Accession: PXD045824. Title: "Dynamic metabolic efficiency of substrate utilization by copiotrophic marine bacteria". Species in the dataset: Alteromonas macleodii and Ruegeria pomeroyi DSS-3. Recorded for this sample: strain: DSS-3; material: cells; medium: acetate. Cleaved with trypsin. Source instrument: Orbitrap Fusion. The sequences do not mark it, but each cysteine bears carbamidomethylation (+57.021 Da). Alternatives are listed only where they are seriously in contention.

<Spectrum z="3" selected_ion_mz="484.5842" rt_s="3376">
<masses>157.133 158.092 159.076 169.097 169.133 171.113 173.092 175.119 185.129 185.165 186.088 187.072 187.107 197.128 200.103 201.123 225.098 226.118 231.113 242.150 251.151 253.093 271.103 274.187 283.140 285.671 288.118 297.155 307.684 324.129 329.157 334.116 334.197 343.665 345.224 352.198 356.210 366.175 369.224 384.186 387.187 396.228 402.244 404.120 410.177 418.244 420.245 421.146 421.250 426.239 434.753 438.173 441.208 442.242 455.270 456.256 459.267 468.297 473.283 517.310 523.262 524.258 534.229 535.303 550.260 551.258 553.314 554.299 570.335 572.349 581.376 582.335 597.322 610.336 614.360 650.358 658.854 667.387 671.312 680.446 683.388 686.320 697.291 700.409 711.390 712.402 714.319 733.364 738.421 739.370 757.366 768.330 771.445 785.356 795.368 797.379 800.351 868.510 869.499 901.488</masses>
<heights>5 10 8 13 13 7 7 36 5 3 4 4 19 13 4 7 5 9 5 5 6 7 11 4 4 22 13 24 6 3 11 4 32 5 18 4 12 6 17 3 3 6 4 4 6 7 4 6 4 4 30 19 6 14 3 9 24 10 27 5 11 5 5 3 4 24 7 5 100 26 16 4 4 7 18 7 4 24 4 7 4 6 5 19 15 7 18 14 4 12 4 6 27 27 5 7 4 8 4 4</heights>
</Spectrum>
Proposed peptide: NADHLYAPPQAVR
Confidence: very strong
Modifications: none | Chemical formula: C64H98N20O19 | Precursor mass error: -0.6 ppm | Protein: Oligopeptide ABC transporter, permease protein (SPO0558, Q5LVY6) | Order taken from the database: N1-A2, D3-H4
Fragment assignments: 175.119 y1 +R | 274.187 y2 +V | 345.224 y3 +A | 473.283 y4 +Q | 570.335 y5 +P | 285.671 y5++ | 667.387 y6 +P | 334.197 y6++ | 738.421 y7 +A | 901.488 y8 +Y | 186.088 b2 +NA | 438.173 b4 +DH | 551.258 b5 +L | 714.319 b6 +Y | 785.356 b7 +A | 455.270 y4-H2O | 456.256 y4-NH3 | 553.314 y5-NH3 | 650.358 y6-NH3 | 421.146 b4-NH3 | 534.229 b5-NH3 | 697.291 b6-NH3 | 768.330 b7-NH3 | 158.092 a2 | 410.177 a4 | 523.262 a5 | 686.320 a6 | 757.366 a7 | 297.155 PQA internal | 324.129 ADH internal | 366.175 DHL internal